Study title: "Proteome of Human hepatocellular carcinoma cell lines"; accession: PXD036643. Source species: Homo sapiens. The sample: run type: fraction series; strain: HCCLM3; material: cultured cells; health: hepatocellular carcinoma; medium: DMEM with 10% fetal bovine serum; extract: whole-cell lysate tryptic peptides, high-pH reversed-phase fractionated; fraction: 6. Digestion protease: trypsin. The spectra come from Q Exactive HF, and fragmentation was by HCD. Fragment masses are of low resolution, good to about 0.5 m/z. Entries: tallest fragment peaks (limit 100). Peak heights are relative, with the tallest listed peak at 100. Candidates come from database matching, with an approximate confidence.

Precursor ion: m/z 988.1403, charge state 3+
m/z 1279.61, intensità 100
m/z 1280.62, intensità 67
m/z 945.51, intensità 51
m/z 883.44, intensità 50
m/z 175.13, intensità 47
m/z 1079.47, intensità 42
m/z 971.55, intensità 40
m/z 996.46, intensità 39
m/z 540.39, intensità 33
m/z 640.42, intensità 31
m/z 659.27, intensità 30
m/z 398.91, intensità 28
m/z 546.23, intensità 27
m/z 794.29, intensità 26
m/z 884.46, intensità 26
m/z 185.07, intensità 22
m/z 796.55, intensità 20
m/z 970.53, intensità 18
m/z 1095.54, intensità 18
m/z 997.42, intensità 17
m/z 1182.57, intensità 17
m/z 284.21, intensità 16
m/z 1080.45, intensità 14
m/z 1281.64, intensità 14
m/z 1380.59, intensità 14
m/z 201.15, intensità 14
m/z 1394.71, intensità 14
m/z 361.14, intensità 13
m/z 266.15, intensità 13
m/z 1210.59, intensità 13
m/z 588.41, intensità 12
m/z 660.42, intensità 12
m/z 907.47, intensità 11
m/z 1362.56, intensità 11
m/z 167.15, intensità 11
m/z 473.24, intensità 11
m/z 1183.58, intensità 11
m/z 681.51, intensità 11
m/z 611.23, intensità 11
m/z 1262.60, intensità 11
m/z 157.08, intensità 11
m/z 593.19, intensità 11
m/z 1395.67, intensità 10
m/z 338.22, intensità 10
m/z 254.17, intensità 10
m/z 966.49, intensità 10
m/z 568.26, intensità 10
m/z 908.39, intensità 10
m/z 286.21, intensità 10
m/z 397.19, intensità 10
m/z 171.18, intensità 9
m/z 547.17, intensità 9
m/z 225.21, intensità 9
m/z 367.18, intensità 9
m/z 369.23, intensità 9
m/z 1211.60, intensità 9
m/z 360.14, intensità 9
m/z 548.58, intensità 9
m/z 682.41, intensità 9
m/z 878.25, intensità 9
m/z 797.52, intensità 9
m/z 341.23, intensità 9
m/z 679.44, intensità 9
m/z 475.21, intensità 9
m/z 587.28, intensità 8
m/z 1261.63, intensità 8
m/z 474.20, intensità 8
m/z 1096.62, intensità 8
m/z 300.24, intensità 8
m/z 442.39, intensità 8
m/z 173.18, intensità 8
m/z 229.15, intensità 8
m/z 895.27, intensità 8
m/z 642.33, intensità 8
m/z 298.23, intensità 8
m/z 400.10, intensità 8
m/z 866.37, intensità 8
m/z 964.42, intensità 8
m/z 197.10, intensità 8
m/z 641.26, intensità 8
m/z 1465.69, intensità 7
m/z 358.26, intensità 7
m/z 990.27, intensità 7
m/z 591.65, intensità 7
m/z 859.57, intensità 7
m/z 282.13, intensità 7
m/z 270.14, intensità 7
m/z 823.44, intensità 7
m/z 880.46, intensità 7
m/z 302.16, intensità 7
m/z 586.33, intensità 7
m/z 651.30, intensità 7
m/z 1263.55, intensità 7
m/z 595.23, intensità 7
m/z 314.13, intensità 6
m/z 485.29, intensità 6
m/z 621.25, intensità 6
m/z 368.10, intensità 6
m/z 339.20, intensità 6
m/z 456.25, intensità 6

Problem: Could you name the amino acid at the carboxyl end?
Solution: The residue is arginine (R).

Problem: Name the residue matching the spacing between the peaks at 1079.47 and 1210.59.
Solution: Taking the difference yields 131.12, in agreement with methionine (M), residue mass 131.04.

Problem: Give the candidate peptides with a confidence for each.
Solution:
1. IAQNDHDLGDMSTVADPSVISHLFSHR 99%

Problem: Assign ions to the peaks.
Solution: 1279.61 -> y11, 1280.62 -> y11 M+1, 883.44 -> y7, 175.13 -> y1, 1079.47 -> b10, 996.46 -> y8, 540.39 -> b10(2+), 640.42 -> y11(2+), 659.27 -> y5, 398.91 -> y6(2+), 546.23 -> y4, 794.29 -> b7, 884.46 -> y7 M+1, 185.07 -> b2, 1095.54 -> y9, 997.42 -> y8 M+1, 1182.57 -> y10, 1080.45 -> b10 M+1, 1380.59 -> y25-H2O(2+) or b13-H2O, 1394.71 -> y12, 1210.59 -> b11, 660.42 -> y5 M+1, 907.47 -> b8, 167.15 -> b2-H2O, 1183.58 -> y10 M+1, 1262.60 -> y11-NH3, 1395.67 -> y12 M+1, 547.17 -> y4 M+1, 1211.60 -> b11 M+1, 1261.63 -> y11-H2O, 1096.62 -> y9 M+1, 442.39 -> y7(2+), 642.33 -> y5-NH3, 866.37 -> y7-NH3, 964.42 -> b9, 1465.69 -> y13, 651.30 -> a6, 1263.55 -> y11-NH3 M+1

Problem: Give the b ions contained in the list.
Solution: b2, b7, b8, b9, b10 and b11.

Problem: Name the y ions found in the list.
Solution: y1, y4, y5, y6, y7, y8, y9, y10, y11, y12 and y13.

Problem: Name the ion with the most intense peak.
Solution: The peak at m/z 1279.61 belongs to y11, i.e. the last 11 residues (PSVISHLFSHR), charge 1+.